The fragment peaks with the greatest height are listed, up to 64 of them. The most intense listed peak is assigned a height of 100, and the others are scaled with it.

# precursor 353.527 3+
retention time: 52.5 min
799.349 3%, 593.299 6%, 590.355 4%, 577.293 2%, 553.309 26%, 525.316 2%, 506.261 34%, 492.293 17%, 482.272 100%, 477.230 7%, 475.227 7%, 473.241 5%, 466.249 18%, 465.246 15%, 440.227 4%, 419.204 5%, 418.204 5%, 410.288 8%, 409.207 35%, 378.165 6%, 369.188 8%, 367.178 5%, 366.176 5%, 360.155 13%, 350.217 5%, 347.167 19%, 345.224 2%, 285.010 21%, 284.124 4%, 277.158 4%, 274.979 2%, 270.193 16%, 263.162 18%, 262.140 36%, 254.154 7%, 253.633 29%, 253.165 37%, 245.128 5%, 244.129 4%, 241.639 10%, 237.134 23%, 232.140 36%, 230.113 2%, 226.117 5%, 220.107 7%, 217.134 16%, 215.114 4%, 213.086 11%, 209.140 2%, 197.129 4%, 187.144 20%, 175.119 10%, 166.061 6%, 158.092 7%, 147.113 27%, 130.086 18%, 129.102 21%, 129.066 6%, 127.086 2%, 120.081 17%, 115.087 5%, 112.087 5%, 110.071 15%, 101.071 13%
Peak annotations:
147.113  y1 +K
262.140  y2 +D
409.207  y3 +F
506.261  y4 +P
253.633  y4++
577.293  y5 +A
473.241  y8++ +RPD
270.193  b2 +IR
482.272  b4 +PD
241.639  b4++
553.309  b5 +A
277.158  b5++
129.102  y1-H2O
130.086  y1-NH3
244.129  y2-H2O
253.165  b2-NH3
127.086  b2-NH3++
350.217  b3-NH3
175.119  b3-H2O++
465.246  b4-NH3
525.316  a5
213.086  int(PD)
217.134  int(PF-CO)
245.128  int(PF)
284.124  int(PDA)
360.155  int(PFD)
369.188  int(RPD)
440.227  int(RPDA)
112.087  imm(R-NH3)
120.081  imm(F)
Peptide call: IRPDAPFDK (confidence 99%)
PTMs: none; Elemental formula: C48H75N13O14; Bond coverage: 7 of 8; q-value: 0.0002

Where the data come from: Proteins were cut into peptides with trypsin. How were the spectra acquired? On Q Exactive HF, using HCD.